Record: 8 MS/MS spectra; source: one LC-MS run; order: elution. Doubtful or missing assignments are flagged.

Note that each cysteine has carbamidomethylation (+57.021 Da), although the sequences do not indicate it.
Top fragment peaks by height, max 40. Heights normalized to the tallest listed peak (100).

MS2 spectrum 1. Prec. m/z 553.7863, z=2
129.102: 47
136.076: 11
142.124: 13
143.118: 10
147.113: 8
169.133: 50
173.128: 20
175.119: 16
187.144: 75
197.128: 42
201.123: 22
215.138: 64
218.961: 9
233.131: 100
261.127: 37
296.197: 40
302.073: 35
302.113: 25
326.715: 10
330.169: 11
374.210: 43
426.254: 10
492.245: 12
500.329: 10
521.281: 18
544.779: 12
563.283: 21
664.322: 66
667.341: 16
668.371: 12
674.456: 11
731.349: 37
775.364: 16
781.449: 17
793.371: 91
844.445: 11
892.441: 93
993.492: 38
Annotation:
y1-H2O	129.102
y1	147.113
TV-CO internal	173.128
a2	187.144
b2-H2O	197.128
TV internal	201.123
b2	215.138
b3-H2O	296.197
TVE internal	330.169
y5	492.245
precursor-H2O^2+	544.779
y6	563.283
y7	664.322
y8-H2O	775.364
y8	793.371
y9	892.441
y10	993.492
Best match: LTVETASSGNK
Probability correct: 99%
Lower-ranked matches: nothing close
Mods: none
Share of listed intensity explained: 58%
Bond coverage: 7 of 10
Organism: Liquorilactobacillus hordei

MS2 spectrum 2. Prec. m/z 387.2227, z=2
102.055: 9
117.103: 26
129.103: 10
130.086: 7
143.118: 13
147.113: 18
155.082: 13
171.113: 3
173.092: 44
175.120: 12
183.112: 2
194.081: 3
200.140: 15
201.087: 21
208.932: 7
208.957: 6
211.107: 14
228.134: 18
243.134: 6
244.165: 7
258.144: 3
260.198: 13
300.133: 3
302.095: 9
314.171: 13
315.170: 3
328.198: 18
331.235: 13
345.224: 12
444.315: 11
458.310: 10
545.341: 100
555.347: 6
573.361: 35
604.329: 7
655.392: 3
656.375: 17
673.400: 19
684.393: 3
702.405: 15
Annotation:
imm(E)	102.055
y1-H2O	129.103
y1-NH3	130.086
y1	147.113
a2	173.092
b2	201.087
y2	260.198
ELA internal	314.171
y3	331.235
y4	444.315
y5-H2O	555.347
y5	573.361
y6-H2O	684.393
y6	702.405
Best match: AEELAIK
Probability correct: 99%
Lower-ranked matches: nothing close
Mods: none
Share of listed intensity explained: 38%
Bond coverage: 6 of 6
Organism: Liquorilactobacillus hordei

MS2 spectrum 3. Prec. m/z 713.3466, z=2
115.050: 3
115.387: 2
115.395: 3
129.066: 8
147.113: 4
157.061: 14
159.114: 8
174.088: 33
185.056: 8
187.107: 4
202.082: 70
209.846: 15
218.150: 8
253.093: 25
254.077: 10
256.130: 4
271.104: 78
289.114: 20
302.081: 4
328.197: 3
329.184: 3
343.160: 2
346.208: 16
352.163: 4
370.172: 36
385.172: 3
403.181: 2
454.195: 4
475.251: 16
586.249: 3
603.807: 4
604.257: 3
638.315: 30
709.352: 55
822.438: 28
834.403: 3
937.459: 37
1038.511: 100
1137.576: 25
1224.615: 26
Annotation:
y1	147.113
SV-CO internal	159.114
a2	174.088
b2-NH3	185.056
SV internal	187.107
b2	202.082
y2	218.150
b3-H2O	271.104
b3	289.114
y3-H2O	328.197
y3-NH3	329.184
y3	346.208
b4-H2O	370.172
SVTD internal	403.181
y4	475.251
b6-H2O	586.249
y11-H2O^2+	603.807
b6	604.257
y5	638.315
y6	709.352
y7	822.438
y8	937.459
y9	1038.511
y10	1137.576
y11	1224.615
Best match: NSSVTDIAYEQAK
Probability correct: 99%
Lower-ranked matches: nothing close
Mods: none
Share of listed intensity explained: 86%
Bond coverage: 11 of 12
Organism: Liquorilactobacillus hordei

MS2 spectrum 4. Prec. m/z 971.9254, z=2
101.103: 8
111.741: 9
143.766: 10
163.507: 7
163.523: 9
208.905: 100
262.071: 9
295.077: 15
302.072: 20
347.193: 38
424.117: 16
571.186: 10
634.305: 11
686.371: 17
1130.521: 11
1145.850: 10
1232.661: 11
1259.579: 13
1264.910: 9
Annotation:
b2	295.077
y3	347.193
b3	424.117
b4	571.186
y6	686.371
y10	1130.521
y11	1259.579
Best match: M(+15.99)M(+15.99)EFLENSQDPEIAEK
Probability correct: 90%
Lower-ranked matches: nothing close
Mods: oxidation on M1 and oxidation on M2
Share of listed intensity explained: 36%
Bond coverage: 7 of 15
Organism: Liquorilactobacillus hordei

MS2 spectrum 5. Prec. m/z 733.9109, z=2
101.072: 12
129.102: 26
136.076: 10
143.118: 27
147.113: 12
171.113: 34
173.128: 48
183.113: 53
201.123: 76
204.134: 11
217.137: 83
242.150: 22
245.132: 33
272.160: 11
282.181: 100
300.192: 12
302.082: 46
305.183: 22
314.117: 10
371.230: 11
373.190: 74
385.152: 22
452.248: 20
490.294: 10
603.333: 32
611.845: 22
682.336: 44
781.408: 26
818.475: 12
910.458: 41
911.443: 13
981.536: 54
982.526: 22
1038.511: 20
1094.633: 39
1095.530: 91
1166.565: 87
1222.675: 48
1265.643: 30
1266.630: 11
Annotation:
imm(Q)	101.072
y1-H2O	129.102
imm(Y)	136.076
y1	147.113
a2	217.137
b2	245.132
b3	373.190
y4	490.294
y10-NH3^2+	603.333
y10^2+	611.845
y7	818.475
y8	981.536
y9	1094.633
y10	1222.675
Best match: MIQLYNTLTNKK
Probability correct: 90%
Lower-ranked matches: nothing close
Mods: none
Share of listed intensity explained: 34%
Bond coverage: 6 of 11
Organism: Liquorilactobacillus hordei
Probable second peptide in the scan: VTVAGQEVTEFTGK (2+, m/z 733.38): b2 201.123, y2 204.134, b3 300.192, y3 305.183, b4 371.230, y4 452.248, y7 781.408, y8 910.458, y9 1038.511, y10 1095.530, y11 1166.565, y12 1265.643

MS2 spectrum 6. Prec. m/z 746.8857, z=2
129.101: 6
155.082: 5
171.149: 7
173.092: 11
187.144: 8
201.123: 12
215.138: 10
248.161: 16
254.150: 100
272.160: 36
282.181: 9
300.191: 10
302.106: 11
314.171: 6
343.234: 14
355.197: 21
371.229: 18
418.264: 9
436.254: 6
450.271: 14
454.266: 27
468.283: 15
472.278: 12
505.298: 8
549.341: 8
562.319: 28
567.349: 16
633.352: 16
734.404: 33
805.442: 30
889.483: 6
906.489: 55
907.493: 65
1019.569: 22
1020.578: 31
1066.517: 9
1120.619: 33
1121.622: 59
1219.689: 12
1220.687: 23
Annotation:
a2	215.138
b3	314.171
y8	1066.517
Best match: ELAIQTQEELYR
Probability correct: 60%
Lower-ranked matches: nothing close
Probable second peptide in the scan: ATVVTITATAGSGLTK (2+, m/z 745.92): b2 173.092, y2 248.161, b3 272.160, b4 371.229, y4 418.264, b5 472.278, y5 505.298, y6 562.319, y7 633.352, y8 734.404, y9 805.442, y10 906.489, y11 1019.569, y12 1120.619, y13 1219.689

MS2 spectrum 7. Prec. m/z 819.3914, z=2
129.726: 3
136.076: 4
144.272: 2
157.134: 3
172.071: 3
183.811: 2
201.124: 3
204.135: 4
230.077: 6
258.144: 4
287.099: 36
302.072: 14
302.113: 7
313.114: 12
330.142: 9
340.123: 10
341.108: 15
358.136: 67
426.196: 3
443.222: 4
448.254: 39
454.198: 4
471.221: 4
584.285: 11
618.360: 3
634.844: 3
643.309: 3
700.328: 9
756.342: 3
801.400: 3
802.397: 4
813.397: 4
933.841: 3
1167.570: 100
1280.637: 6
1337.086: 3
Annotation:
imm(Y)	136.076
NG internal	172.071
b2	230.077
b3	287.099
a4	330.142
b4-H2O	340.123
b4-NH3	341.108
b4	358.136
a5	443.222
b5-NH3	454.198
b5	471.221
y10^2+	584.285
y5	643.309
y6	700.328
y10	1167.570
y11	1280.637
Best match: DNGAIPEQIGFEGYK
Probability correct: 90%
Lower-ranked matches: nothing close
Mods: none
Share of listed intensity explained: 71%
Bond coverage: 6 of 14
Organism: Liquorilactobacillus hordei

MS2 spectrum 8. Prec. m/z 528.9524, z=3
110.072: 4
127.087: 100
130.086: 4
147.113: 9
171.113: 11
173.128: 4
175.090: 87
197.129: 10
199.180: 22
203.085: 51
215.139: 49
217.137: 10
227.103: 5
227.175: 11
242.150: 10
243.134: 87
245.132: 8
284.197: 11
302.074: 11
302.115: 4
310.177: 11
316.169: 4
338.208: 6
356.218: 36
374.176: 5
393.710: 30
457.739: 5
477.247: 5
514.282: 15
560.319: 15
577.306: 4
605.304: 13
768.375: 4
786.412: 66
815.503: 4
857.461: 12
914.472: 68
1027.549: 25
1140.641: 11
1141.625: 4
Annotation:
imm(H)	110.072
y1-NH3	130.086
y1	147.113
LG internal	171.113
a2	175.090
LL-CO internal	199.180
b2	203.085
LE-CO internal	215.139
ML-CO internal	217.137
PE internal	227.103
LL internal	227.175
LGA internal	242.150
LE internal	243.134
ML internal	245.132
LLG internal	284.197
y2	310.177
b3	316.169
LEL-H2O internal	338.208
LEL internal	356.218
MLE internal	374.176
y6^2+	393.710
y8^2+	457.739
PEHL internal	477.247
y9^2+	514.282
y4	560.319
y6	786.412
y7	857.461
y8	914.472
y9	1027.549
y10	1140.641
Best match: AMLELLGAPEHLYK
Probability correct: 99%
Lower-ranked matches: nothing close
Mods: none
Share of listed intensity explained: 81%
Bond coverage: 10 of 13
Organism: Liquorilactobacillus hordei

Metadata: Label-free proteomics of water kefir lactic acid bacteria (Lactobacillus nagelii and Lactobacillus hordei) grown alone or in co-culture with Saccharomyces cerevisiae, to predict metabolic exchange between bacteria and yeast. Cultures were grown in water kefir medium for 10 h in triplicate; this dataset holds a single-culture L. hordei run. Sample conditions: organism: Liquorilactobacillus hordei; strain: TMW 1.1822; material: whole culture cells; treatment: none (single culture); time: 10 hour; medium: water kefir medium. Enzyme: trypsin. Fragmentation was carried out by HCD, with Q Exactive HF as the instrument.